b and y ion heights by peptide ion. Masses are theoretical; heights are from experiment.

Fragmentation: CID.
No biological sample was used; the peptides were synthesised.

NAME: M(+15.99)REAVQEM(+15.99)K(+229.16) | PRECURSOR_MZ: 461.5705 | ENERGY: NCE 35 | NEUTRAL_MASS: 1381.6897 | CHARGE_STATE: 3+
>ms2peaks
{252.62, 2%} "b4^2"
{262.16, 24%} "y2^2"
{302.15, 11%} "b5^2"
{304.14, 2%} "b2"
{326.68, 37%} "y3^2"
{366.18, 62%} "b6^2"
{376.28, 67%} "y1"
{390.71, 71%} "y4^2"
{430.70, 64%} "b7^2"
{433.19, 6%} "b3"
{440.24, 100%} "y5^2"
{475.76, 2%} "y6^2"
{504.22, 68%} "b4"
{523.31, 43%} "y2"
{540.28, 2%} "y7^2"
{603.29, 80%} "b5"
{618.33, 3%} "y8^2"
{652.35, 50%} "y3"
{731.35, 33%} "b6"
{780.41, 2%} "y4"
{860.39, 7%} "b7"

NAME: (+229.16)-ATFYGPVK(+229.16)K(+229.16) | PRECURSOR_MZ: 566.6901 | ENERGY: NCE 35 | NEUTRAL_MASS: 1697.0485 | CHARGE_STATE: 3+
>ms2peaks
{188.64, 4%} "y1^2"
{301.21, 22%} "b1"
{367.27, 17%} "y2^2"
{376.28, 32%} "y1"
{402.26, 16%} "b2"
{416.80, 1%} "y3^2"
{465.33, 47%} "y4^2"
{493.84, 68%} "y5^2"
{549.32, 27%} "b3"
{575.37, 41%} "y6^2"
{648.91, 49%} "y7^2"
{661.90, 39%} "b8^2"
{699.43, 100%} "y8^2"
{712.39, 23%} "b4"
{733.53, 12%} "y2"
{769.41, 33%} "b5"
{832.60, 6%} "y3"
{929.65, 6%} "y4"
{965.53, 5%} "b7"
{986.68, 11%} "y5"
{1149.74, 3%} "y6"

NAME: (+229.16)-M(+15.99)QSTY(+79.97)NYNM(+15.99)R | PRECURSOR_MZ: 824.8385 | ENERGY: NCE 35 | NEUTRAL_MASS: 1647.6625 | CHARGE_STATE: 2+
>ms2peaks
{322.15, 16%} "y2"
{357.16, 2%} "y5^2"
{377.21, 49%} "b1"
{436.20, 23%} "y3"
{478.67, 7%} "y6^2"
{505.26, 57%} "b2"
{529.19, 2%} "y7^2"
{592.30, 21%} "b3"
{599.26, 35%} "y4"
{636.74, 2%} "y9^2"
{693.34, 24%} "b4"
{713.30, 54%} "y5"
{936.37, 26%} "b5"
{956.33, 28%} "y6"
{1050.42, 31%} "b6"
{1057.38, 37%} "y7"
{1144.41, 100%} "y8"
{1213.48, 55%} "b7"
{1272.47, 4%} "y9"
{1327.52, 46%} "b8"
{1474.56, 28%} "b9"

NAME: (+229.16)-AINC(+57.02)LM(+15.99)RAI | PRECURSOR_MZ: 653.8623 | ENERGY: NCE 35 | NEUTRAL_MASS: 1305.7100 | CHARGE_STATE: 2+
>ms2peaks
{203.14, 2%} "y2"
{253.64, 1%} "y4^2"
{301.21, 39%} "b1"
{359.24, 9%} "y3"
{414.29, 35%} "b2"
{503.76, 8%} "y8^2"
{506.28, 13%} "y4"
{528.33, 18%} "b3"
{552.80, 100%} "b7^2"
{588.31, 98%} "b8^2"
{619.36, 9%} "y5"
{688.36, 21%} "b4"
{779.39, 8%} "y6"
{801.45, 42%} "b5"
{893.43, 27%} "y7"
{948.48, 16%} "b6"
{1006.52, 25%} "y8"

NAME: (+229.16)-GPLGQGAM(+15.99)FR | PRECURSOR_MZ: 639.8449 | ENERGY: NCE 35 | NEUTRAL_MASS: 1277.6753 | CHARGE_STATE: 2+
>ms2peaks
{287.19, 100%} "b1"
{469.22, 33%} "y3"
{497.33, 100%} "b3"
{554.35, 33%} "b4"
{597.28, 67%} "y5"
{682.41, 67%} "b5"
{739.43, 67%} "b6"
{782.36, 67%} "y7"
{810.47, 100%} "b7"
{957.50, 67%} "b8"
{992.50, 100%} "y9"
{1104.57, 67%} "b9"

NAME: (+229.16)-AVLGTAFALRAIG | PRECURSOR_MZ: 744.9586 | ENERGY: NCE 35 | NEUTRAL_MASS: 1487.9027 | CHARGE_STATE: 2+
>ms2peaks
{301.21, 16%} "b1"
{400.28, 22%} "b2"
{416.26, 3%} "y4"
{513.36, 19%} "b3"
{529.35, 4%} "y5"
{570.38, 11%} "b4"
{594.86, 3%} "y12^2"
{600.38, 9%} "y6"
{615.38, 48%} "b10^2"
{650.90, 85%} "b11^2"
{671.43, 16%} "b5"
{707.44, 100%} "b12^2"
{818.49, 8%} "y8"
{889.53, 12%} "b7"
{919.54, 9%} "y9"
{960.57, 14%} "b8"
{976.56, 36%} "y10"
{1073.66, 6%} "b9"
{1089.64, 32%} "y11"
{1188.71, 22%} "y12"

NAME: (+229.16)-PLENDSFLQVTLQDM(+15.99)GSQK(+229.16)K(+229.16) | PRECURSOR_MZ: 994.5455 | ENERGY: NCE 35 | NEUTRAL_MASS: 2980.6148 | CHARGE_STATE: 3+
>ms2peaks
{376.28, 50%} "y1"
{569.35, 25%} "b3"
{576.84, 50%} "y6^2"
{733.53, 25%} "y2"
{798.42, 100%} "b5"
{805.45, 50%} "y10^2"
{885.45, 50%} "b6"
{919.02, 25%} "y12^2"
{948.62, 25%} "y4"
{975.56, 50%} "y13^2"
{1005.65, 25%} "y5"
{1032.52, 75%} "b7"
{1092.61, 50%} "y15^2"
{1145.60, 50%} "b8"
{1271.66, 25%} "y18^2"
{1273.66, 50%} "b9"
{1303.68, 25%} "b19^2"
{1372.73, 75%} "b10"
{1829.95, 25%} "b14"

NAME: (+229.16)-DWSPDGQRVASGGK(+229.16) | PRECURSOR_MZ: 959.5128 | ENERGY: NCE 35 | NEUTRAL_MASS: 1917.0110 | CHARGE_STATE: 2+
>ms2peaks
{345.20, 7%} "b1"
{376.28, 3%} "y1"
{490.32, 2%} "y3"
{516.31, 1%} "y8^2"
{531.28, 4%} "b2"
{544.82, 24%} "y9^2"
{577.35, 2%} "y4"
{618.31, 5%} "b3"
{648.39, 3%} "y5"
{650.86, 3%} "y11^2"
{694.38, 2%} "y12^2"
{714.86, 2%} "b11^2"
{715.36, 2%} "b4"
{743.37, 2%} "b12^2"
{747.46, 4%} "y6"
{787.42, 100%} "y13^2"
{830.39, 39%} "b5"
{887.41, 1%} "b6"
{903.56, 3%} "y7"
{1015.47, 1%} "b7"
{1088.64, 44%} "y9"
{1171.57, 1%} "b8"
{1203.66, 2%} "y10"
{1300.72, 5%} "y11"
{1387.75, 2%} "y12"
{1542.75, 2%} "b13"
{1573.83, 6%} "y13"

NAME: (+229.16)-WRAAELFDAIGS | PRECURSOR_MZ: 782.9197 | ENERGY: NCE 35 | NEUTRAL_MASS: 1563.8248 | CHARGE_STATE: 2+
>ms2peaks
{478.78, 2%} "b6^2"
{552.31, 3%} "b7^2"
{609.29, 3%} "y6"
{609.83, 100%} "b8^2"
{645.35, 71%} "b9^2"
{701.89, 37%} "b10^2"
{714.42, 1%} "b4"
{730.40, 25%} "b11^2"
{843.47, 3%} "b5"
{956.55, 3%} "b6"
{1103.62, 2%} "b7"
{1218.65, 3%} "b8"
{1289.68, 8%} "b9"

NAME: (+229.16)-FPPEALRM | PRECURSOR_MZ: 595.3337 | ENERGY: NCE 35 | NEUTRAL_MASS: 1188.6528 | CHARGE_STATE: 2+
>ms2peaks
{358.69, 6%} "y6^2"
{377.24, 46%} "b1"
{407.22, 6%} "y7^2"
{474.29, 6%} "b2"
{490.28, 26%} "y4"
{520.81, 29%} "b7^2"
{619.32, 1%} "y5"
{700.39, 24%} "b4"
{716.38, 7%} "y6"
{771.42, 13%} "b5"
{813.43, 100%} "y7"
{884.51, 7%} "b6"